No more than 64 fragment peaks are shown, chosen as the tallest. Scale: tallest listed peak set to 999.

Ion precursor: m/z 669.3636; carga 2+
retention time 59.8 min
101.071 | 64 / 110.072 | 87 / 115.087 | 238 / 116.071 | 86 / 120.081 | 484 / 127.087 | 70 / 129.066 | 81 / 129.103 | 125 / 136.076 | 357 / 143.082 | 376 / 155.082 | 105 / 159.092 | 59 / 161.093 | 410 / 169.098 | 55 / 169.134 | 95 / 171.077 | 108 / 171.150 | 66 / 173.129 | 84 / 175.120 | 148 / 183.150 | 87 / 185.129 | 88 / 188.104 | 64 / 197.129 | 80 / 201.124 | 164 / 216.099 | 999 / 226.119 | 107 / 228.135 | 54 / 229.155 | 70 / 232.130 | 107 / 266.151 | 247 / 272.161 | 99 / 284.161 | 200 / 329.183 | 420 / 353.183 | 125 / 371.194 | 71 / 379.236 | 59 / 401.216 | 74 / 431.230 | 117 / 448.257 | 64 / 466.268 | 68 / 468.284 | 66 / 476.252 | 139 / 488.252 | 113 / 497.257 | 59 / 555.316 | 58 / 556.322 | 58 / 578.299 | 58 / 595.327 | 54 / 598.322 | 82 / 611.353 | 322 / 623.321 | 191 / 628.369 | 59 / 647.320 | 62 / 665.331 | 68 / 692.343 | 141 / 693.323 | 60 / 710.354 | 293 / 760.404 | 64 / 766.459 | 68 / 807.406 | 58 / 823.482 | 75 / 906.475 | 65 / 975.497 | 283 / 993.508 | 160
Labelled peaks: 120.081 is imm. F | 143.082 is y2-H2O | 161.093 is y2 | 169.134 is int. PV-CO | 173.129 is int. SI-CO | 185.129 is int. IA | 188.104 is a2 | 197.129 is int. PV | 201.124 is int. SI | 216.099 is b2 | 228.135 is int. NI | 232.130 is y3 | 266.151 is int. SPV-H2O | 272.161 is int. SIA | 284.161 is int. SPV | 329.183 is b3 | 371.194 is int. SPVS | 431.230 is int. FSPV | 448.257 is a4 | 468.284 is int. PVSIA | 476.252 is b4 | 595.327 is a5 | 623.321 is b5 | 628.369 is y7 | 692.343 is b6-H2O | 693.323 is b6-NH3 | 710.354 is b6 | 807.406 is b7 | 906.475 is b8 | 975.497 is b9-H2O | 993.508 is b9
Candidate: TNIFFSPVSIAAA - 99%
Elemental formula: C63H96N14O18 | Share of listed intensity explained: 64% | Backbone bonds with an ion: 10 of 12 | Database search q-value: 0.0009 | Precursor neutral mass: 1336.713 Da | Order not shown by the fragments: T1-N2

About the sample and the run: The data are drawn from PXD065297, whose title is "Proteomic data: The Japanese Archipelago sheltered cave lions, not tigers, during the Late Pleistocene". Conditions of this sample: organism: Panthera tigris; material: bone; setting: modern museum specimen; extract: ammonium bicarbonate extraction, trypsin digestion. The proteins were cleaved with trypsin. Mass spectrometer: Orbitrap Exploris 480. Fragmentation method: HCD.